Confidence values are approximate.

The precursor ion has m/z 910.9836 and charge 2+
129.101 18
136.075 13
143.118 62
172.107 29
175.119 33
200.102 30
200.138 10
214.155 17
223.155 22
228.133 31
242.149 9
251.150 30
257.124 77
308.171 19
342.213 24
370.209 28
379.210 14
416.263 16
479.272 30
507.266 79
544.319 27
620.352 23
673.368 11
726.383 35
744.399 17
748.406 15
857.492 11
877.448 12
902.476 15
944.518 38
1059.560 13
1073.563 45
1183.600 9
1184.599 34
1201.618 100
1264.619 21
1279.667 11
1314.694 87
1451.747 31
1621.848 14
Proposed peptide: (cam)-AAGLHLQESIAEQGALR
Confidence in the match: 0.75
Marked peaks: 172.11 a2; 175.12 y1; 200.10 b2; 214.16 internal-LQ-28; 223.16 internal-LH-28; 242.15 internal-LQ; 251.15 internal-LH; 257.12 b3; 308.17 internal-GLH; 342.21 y3-17; 370.21 b4; 379.21 internal-HLQ; 416.26 y4; 479.27 a5; 507.27 b5; 544.32 y5; 620.35 b6; 673.37 y6; 726.38 y13(2+); 744.40 y7; 748.41 b7; 857.49 y8; 877.45 b8; 902.48 p-17(2+); 944.52 y9; 1059.56 b10-18; 1073.56 y10; 1183.60 y11-18; 1184.60 y11-17; 1201.62 y11; 1314.69 y12; 1451.75 y13; 1621.85 y15

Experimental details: Organism(s): Escherichia coli. Proteins were digested with trypsin. MS instrument: Q Exactive | fragmentation: HCD.